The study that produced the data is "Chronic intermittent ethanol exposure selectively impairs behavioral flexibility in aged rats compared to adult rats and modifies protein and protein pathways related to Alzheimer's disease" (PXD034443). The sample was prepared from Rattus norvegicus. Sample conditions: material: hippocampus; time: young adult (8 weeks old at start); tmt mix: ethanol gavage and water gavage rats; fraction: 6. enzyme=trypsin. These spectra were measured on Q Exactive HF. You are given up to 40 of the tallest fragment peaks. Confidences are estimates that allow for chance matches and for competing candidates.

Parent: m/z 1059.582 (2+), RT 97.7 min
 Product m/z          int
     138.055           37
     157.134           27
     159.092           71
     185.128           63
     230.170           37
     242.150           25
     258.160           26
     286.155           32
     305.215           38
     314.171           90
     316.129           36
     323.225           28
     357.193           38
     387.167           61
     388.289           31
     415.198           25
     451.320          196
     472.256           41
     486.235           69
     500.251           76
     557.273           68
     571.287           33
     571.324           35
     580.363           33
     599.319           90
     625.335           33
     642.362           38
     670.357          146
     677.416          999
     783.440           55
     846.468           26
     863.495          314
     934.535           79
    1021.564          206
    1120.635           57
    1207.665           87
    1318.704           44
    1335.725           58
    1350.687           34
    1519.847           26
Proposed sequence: LAEWVAIQSVSAWPEK(+304.21)
How sure: secure
Backbone bonds with an ion: 14 of 15
Protein: Cytosolic non-specific dipeptidase (Cndp2, Q6Q0N1)
Fragment ions:
m/z 451.320: y1
m/z 580.363: y2
m/z 677.416: y3
m/z 863.495: y4
m/z 934.535: y5
m/z 1021.564: y6
m/z 1120.635: y7
m/z 1207.665: y8
m/z 1335.725: y9
m/z 1519.847: y11
m/z 185.128: b2
m/z 314.171: b3
m/z 500.251: b4
m/z 599.319: b5
m/z 670.357: b6
m/z 783.440: b7
m/z 846.468: y4-NH3
m/z 1318.704: y9-NH3
m/z 157.134: a2
m/z 472.256: a4
m/z 571.324: a5
m/z 642.362: a6
m/z 242.150: int(IQ)
m/z 258.160: int(WV-CO)
m/z 286.155: int(WV)
m/z 316.129: int(EW)
m/z 357.193: int(WVA)
m/z 387.167: int(AEW)
m/z 415.198: int(EWV)
m/z 486.235: int(AEWV)
m/z 159.092: imm. W
m/z 305.215: whole tag